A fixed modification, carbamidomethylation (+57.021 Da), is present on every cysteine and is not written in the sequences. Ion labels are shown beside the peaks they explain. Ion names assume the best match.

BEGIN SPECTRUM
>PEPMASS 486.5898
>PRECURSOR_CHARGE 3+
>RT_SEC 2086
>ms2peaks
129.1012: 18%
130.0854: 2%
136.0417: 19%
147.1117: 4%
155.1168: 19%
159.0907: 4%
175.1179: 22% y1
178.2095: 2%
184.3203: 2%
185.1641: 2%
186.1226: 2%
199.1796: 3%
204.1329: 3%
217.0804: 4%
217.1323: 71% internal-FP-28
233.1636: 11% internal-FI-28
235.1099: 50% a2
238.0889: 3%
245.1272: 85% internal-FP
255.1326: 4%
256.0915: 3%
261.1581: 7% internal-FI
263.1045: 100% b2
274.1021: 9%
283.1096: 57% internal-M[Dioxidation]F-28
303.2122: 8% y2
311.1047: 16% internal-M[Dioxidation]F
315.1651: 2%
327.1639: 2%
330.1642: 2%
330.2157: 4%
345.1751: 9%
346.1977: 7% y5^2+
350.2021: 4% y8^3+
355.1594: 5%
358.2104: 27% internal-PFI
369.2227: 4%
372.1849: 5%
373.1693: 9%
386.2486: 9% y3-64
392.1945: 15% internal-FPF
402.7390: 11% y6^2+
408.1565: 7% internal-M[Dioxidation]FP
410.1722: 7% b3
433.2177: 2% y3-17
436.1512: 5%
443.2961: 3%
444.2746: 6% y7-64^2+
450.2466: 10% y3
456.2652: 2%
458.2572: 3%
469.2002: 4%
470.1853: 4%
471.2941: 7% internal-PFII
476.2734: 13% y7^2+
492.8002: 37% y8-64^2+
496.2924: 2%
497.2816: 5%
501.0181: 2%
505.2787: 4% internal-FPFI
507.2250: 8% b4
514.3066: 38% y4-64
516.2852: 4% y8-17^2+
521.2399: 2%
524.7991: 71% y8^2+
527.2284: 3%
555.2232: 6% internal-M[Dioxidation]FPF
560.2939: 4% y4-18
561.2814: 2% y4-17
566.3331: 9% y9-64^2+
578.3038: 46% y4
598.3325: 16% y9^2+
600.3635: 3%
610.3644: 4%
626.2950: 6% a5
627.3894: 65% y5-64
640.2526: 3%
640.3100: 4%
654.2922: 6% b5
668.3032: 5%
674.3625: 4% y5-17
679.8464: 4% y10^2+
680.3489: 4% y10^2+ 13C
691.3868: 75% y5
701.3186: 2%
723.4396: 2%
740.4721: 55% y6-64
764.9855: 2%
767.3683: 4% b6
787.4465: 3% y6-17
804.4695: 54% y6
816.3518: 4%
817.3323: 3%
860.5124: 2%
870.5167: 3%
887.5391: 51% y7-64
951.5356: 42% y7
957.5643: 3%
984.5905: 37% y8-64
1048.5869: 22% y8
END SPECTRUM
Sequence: VM[Dioxidation]FPFIIQM[Oxidation]KR
Certainty: 90%
Other contenders: none
Molecular formula: C67H108N16O16S2
Calculated monoisotopic mass: 1456.7571 Da
Precursor mass error: -6.5 ppm
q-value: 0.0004
From protein: Hemerythrin HHE cation binding domain protein (Fjoh_4057, A5FCK3)
Protein's organism: Flavobacterium johnsoniae
Measured neutral mass: 1456.748 Da

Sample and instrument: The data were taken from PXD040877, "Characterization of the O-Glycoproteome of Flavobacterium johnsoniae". The sample comes from Flavobacterium johnsoniae UW101. Sample conditions: strain: UW101; material: soluble fraction; extract: SDS-PAGE gel bands, trypsin digest. Protein digestion was performed with trypsin. Spectra were acquired on Orbitrap Fusion Lumos.